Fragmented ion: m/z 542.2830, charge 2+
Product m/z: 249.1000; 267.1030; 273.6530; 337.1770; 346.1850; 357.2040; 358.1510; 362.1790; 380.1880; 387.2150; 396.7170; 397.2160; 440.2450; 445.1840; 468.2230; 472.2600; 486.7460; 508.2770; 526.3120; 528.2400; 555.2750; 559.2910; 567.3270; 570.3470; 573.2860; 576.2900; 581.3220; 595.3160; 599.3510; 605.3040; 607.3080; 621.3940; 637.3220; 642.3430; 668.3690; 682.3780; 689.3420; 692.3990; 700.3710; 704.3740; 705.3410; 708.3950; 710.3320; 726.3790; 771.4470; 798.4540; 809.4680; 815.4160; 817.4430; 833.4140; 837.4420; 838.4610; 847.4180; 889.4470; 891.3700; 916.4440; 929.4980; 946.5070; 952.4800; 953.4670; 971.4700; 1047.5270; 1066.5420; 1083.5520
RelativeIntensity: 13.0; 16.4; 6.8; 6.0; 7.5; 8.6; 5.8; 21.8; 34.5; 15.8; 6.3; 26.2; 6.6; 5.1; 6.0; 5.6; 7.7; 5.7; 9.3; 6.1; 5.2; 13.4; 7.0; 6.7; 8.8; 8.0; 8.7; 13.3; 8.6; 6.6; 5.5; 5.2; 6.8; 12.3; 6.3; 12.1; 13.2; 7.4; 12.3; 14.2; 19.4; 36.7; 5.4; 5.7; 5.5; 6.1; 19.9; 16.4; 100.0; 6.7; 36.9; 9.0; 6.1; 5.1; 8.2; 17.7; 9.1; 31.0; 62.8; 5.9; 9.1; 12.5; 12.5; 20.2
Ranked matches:
- HEIKSLEDL	almost certain, 99%
PTMs: none; Monoisotopic mass: 1082.5608 Da; Precursor mass error: -8.6 ppm; Share of listed intensity explained: 51%; Source protein: Signal transducer and activator of transcription 1-alpha/beta (STAT1, P42224); Location: 158-166
Annotation:
- 249.10: b2-H2O
- 267.10: b2
- 346.19: b6-NH3^2+
- 358.15: y3-H2O
- 362.18: b3-H2O
- 380.19: b3
- 445.18: internal SLED
- 468.22: b8-NH3^2+
- 508.28: b4
- 576.29: y5
- 595.32: b5
- 704.37: y6
- 708.40: b6
- 817.44: y7
- 837.44: b7
- 929.50: y8-NH3
- 946.51: y8
- 952.48: b8
- 1083.55: precursor

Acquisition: Sampled organism(s): Homo sapiens. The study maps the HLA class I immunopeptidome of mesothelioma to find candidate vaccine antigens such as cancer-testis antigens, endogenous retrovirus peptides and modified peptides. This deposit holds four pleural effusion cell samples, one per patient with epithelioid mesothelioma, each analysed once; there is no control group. Conditions of this sample: material: pleural effusion cells; clinical group: epithelioid malignant pleural mesothelioma; extract: HLA class I peptides (W6/32 immunoprecipitation). Note that the peptides were measured with no protease digestion. Spectra were acquired on Bruker Daltonics timsTOF series.